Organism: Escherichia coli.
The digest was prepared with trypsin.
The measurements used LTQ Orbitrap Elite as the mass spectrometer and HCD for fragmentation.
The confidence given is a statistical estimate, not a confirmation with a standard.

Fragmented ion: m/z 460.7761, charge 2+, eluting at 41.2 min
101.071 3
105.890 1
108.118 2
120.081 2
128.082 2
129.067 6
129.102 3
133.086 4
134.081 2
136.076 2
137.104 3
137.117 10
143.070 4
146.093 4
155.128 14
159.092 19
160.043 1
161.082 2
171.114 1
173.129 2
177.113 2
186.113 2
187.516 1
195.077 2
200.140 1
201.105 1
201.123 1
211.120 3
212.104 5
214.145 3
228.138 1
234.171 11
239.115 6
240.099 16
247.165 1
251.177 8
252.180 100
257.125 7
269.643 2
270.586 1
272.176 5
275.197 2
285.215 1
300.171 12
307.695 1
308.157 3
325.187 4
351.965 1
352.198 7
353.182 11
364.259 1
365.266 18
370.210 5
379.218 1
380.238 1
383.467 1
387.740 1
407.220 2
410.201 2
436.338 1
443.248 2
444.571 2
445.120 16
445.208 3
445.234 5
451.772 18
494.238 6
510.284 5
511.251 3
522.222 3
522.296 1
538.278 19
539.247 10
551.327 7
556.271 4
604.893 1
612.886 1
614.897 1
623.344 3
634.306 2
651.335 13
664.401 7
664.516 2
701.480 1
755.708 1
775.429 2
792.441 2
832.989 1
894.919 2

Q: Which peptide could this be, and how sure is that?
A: QQLWIPK[+8.0142]
Chance of being right: 0.99

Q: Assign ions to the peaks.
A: a1 (101.071), y1-H2O (137.117), y1 (155.128), imm. W (159.092), y2-H2O (234.171), b2-H2O (239.115), b2-NH3 (240.099), y2 (252.180), b2 (257.125), internal LW-CO (272.176), internal LW (300.171), b3-H2O (352.198), b3-NH3 (353.182), y3 (365.266), b3 (370.210), precursor-H2O(2+) (451.772), b4-H2O (538.278)

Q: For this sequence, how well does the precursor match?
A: Calc. m/z 460.7758, error +0.6 ppm.

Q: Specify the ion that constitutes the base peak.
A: The annotation at m/z 252.180 is y2, which stands for the last 2 residues (PK), charge 1+.

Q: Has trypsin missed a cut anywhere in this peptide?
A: It has none.

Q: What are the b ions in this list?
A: b2 and b3.